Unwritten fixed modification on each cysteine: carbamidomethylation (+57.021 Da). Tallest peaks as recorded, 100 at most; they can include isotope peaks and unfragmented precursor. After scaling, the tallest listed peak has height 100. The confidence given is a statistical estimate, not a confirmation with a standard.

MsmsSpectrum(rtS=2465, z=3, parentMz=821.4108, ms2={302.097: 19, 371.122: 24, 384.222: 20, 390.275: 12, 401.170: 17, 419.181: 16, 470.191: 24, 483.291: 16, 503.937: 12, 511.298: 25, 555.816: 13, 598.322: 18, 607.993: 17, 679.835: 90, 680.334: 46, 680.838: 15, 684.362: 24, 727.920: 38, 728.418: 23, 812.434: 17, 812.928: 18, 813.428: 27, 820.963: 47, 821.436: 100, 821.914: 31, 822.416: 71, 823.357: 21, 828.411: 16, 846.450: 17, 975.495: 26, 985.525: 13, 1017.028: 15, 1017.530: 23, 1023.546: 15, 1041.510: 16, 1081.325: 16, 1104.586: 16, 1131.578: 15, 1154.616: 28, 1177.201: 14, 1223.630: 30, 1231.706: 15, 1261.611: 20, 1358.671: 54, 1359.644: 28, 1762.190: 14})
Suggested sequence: AQALVPTEFFPPVELGEAEFDR
Match confidence: 60%
Other candidates: none
Precursor neutral mass: 2461.211 Da
What each peak is: y_12++ (679.835); y_12 (1358.671); y_12++ M+1 (680.334); y_7 (823.357); y_11 (1261.611); b_4 (384.222); b_10 (1104.586); b_5 (483.291); y_12++ M+2 (680.838)
Probably co-isolated: RGQGPETTIVHHAAPAPVAASVGVEYTAPAAPR (4+), giving y_5 (511.298); y_8 (846.450); y_9 (975.495); y_11 (1131.578)

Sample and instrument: The sample material stems from Myxococcus xanthus DK 1622. Sample conditions: strain: DK1622 background; material: cells. The enzyme used for digestion was trypsin. Fragmentation was carried out by HCD, with Orbitrap Exploris 480 as the instrument.